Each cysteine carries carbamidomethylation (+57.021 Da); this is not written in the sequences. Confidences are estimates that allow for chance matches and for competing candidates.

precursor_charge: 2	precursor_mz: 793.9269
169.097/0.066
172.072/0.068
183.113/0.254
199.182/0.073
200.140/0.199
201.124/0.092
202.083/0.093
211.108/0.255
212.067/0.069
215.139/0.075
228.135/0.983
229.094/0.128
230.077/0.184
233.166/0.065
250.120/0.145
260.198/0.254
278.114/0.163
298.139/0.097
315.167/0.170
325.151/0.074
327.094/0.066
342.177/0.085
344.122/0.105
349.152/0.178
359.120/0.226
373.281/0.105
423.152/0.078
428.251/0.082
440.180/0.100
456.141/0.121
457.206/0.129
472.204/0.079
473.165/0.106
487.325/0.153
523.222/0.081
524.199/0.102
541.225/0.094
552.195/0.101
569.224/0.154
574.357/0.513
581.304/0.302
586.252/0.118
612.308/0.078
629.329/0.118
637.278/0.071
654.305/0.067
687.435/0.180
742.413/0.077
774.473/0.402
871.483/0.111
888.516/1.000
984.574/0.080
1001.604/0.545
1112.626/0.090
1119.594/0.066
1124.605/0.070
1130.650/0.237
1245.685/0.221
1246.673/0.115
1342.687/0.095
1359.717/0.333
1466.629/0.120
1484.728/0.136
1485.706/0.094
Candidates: {"LNNDEINSISNIIK": "99%"}
PTMs: none
Formula: C67H115N19O25
Monoisotopic mass: 1585.8312 Da
Error: +5.1 ppm
Intensity explained: 73%
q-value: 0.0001
Residues the ladder does not order: L1-N2, I13-K14
Annotation:
m/z 183.113: internal-SI-H2O
m/z 200.140: a_2+
m/z 201.124: internal-SI
m/z 202.083: internal-NS
m/z 211.108: b_2-NH3+
m/z 228.135: b_2+
m/z 229.094: internal-NN
m/z 230.077: internal-ND
m/z 260.198: y_2+
m/z 315.167: internal-INS
m/z 325.151: b_3-NH3+
m/z 342.177: b_3+
m/z 344.122: internal-NND
m/z 359.120: internal-NDE
m/z 373.281: y_3+
m/z 428.251: internal-INSI
m/z 440.180: b_4-NH3+
m/z 457.206: b_4+
m/z 472.204: internal-NDEI
m/z 473.165: internal-NNDE
m/z 487.325: y_4+
m/z 569.224: b_5-NH3+
m/z 574.357: y_5+
m/z 586.252: b_5+
m/z 687.435: y_6+
m/z 774.473: y_7+
m/z 871.483: y_8-NH3+
m/z 888.516: y_8+
m/z 984.574: y_9-NH3+
m/z 1001.604: y_9+
m/z 1112.626: y_10-H2O+
m/z 1130.650: y_10+
m/z 1245.685: y_11+
m/z 1342.687: y_12-NH3+
m/z 1359.717: y_12+

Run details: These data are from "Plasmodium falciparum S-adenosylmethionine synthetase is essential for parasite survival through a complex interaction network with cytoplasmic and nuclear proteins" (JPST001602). Experimental condition: organism: Plasmodium falciparum; strain: NF54; extract: streptavidin pull-down of biotinylated proteins; method: nanoLC-MS/MS Orbitrap Exploris 480 DDA positive mode. Proteolysis was carried out with trypsin. Spectra were acquired by HCD fragmentation.